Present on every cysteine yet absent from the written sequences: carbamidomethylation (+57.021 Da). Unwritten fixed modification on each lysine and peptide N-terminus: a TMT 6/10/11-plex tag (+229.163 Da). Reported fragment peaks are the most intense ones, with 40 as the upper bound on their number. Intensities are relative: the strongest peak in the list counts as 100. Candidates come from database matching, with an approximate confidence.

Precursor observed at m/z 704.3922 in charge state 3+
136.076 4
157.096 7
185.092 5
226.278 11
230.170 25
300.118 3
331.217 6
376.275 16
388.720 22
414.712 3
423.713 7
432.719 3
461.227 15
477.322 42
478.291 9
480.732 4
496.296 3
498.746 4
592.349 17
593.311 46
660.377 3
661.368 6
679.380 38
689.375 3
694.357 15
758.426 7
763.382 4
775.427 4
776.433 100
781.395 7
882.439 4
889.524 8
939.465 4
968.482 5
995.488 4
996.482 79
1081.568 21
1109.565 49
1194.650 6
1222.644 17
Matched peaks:
y1: 376.275
y2: 477.322
y3: 592.349
y4: 679.380
y5: 776.433
y5++: 388.720
y6: 889.524
b1: 331.217
b3: 593.311
b4: 694.357
b5: 781.395
b6: 882.439
b7: 939.465
b8: 996.482
b9: 1109.565
b10: 1222.644
y4-H2O: 661.368
y5-H2O: 758.426
b5-H2O: 763.382
a8: 968.482
a9: 1081.568
a10: 1194.650
int(PS-CO): 157.096
int(PS): 185.092
int(PSD): 300.118
whole tag: 230.170
Candidate peptides: {"TFN(deam)TSTGGLLLPSDTK": 0.99}
Modifications: deamidation on N3; Molecular formula: C88[13C]8H157N19[15N]2O31; Monoisotopic mass: 2110.1563 Da; Precursor mass error: -0.7 ppm; Matched intensity: 88%; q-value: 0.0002; Organism: Homo sapiens; Neutral mass: 2110.155 Da

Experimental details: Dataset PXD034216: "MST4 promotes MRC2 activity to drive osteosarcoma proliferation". Biological source: Homo sapiens. Sample details: strain: SaOS-2; material: osteosarcoma cells; tmt mix: MST4 overexpression and empty vector control, three replicates each. The digesting enzyme was trypsin. Instrument and fragmentation method: Orbitrap Fusion, HCD.